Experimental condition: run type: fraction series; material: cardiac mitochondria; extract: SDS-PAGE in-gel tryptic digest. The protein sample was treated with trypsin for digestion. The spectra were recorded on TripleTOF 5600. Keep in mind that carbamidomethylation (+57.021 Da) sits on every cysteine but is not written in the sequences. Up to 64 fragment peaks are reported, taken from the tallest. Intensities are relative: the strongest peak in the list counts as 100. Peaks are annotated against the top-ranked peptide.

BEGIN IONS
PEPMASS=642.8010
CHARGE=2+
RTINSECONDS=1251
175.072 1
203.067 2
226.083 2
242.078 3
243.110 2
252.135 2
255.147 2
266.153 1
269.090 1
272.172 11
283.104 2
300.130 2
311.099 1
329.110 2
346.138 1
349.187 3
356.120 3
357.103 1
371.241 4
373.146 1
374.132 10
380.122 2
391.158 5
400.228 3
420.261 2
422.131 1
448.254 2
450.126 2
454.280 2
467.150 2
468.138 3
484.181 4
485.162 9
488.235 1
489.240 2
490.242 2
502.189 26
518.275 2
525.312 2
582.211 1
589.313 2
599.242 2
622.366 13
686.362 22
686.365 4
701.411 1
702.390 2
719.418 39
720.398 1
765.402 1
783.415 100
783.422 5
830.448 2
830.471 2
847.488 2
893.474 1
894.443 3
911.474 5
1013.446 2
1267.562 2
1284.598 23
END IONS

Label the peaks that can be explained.
783.415 is y_7+; 719.418 is y_7-CH4SO+; 502.189 is b_5+; 1284.598 is precursor+; 622.366 is y_6-CH4SO+; 272.172 is y_2+; 374.132 is b_4+; 485.162 is b_5-NH3+; 911.474 is y_8+; 371.241 is y_3+; 484.181 is b_5-H2O+; 686.365 is y_6+; 356.120 is b_4-H2O+; 242.078 is b_3-H2O+; 894.443 is y_8-NH3+; 518.275 is y_4+; 255.147 is y_2-NH3+; 525.312 is y_5-CH4SO+; 589.313 is y_5+; 300.130 is internal GNQ; 599.242 is b_6+; 243.110 is internal NQ; 203.067 is b_2+; 1013.446 is b_10+; 454.280 is y_4-CH4SO+; 357.103 is b_4-NH3+; 175.072 is a_2+; 582.211 is b_6-NH3+; 346.138 is a_4+

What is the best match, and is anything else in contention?
DSGNQPPAM[Oxidation]VPR
Confidence: very high

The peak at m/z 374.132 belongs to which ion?
The m/z 374.132 peak is b_4+, meaning the first 4 residues (DSGN), charge 1+.